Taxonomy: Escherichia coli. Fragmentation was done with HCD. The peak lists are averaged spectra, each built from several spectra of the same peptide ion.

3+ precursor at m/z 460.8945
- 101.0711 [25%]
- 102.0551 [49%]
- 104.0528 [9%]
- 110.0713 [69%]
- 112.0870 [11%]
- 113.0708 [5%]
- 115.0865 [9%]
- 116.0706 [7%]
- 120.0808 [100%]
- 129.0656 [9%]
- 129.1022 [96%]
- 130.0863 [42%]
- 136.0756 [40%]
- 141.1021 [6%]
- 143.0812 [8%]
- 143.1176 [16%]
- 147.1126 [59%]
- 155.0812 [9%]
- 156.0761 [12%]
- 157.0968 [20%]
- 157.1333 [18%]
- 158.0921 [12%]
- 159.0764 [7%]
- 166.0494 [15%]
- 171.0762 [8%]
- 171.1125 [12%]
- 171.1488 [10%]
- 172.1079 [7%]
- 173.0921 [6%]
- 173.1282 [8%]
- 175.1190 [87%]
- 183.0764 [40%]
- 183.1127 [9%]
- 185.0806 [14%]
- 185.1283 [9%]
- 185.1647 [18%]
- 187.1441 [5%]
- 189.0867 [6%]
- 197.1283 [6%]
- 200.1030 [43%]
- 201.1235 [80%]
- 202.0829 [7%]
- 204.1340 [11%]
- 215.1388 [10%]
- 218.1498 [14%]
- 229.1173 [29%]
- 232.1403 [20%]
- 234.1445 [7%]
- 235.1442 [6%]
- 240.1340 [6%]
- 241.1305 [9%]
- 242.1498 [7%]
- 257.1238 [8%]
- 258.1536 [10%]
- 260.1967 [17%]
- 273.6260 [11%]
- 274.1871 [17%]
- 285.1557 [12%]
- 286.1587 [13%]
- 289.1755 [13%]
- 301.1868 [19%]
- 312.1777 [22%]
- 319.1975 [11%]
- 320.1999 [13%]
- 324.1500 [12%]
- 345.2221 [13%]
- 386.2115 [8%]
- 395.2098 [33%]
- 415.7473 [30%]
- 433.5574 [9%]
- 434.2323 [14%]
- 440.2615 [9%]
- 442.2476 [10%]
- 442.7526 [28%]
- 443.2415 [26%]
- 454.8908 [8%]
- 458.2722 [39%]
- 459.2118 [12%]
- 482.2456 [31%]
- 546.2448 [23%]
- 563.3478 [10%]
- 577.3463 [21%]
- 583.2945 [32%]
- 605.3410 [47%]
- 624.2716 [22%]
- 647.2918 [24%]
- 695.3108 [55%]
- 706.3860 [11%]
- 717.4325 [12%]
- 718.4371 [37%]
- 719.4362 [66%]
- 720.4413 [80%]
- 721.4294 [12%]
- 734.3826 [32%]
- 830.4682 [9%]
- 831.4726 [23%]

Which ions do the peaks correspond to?
- imm E, 102.0551
- imm M, 104.0528
- imm H, 110.0713
- imm R-NH3, 112.0870
- imm F, 120.0808
- y1-NH3, 158.0921
- y1, 175.1190
- b2-NH3, 241.1305
- b2, 258.1536
- y4++, 273.6260
- y2, 312.1777
- y5++, 324.1500
- y3-CH4SO, 395.2098
- b4-H2O, 440.2615
- prec-H2O+++, 454.8908
- b4, 458.2722
- y3, 459.2118
- y4-CH4SO, 482.2456
- y4, 546.2448
- a5, 577.3463
- y5-CH4SO, 583.2945
- b5, 605.3410
- y5, 647.2918
- a6, 706.3860
- b6, 734.3826

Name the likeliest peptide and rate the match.
TRLSFETSM(ox)HR (confidence 99%)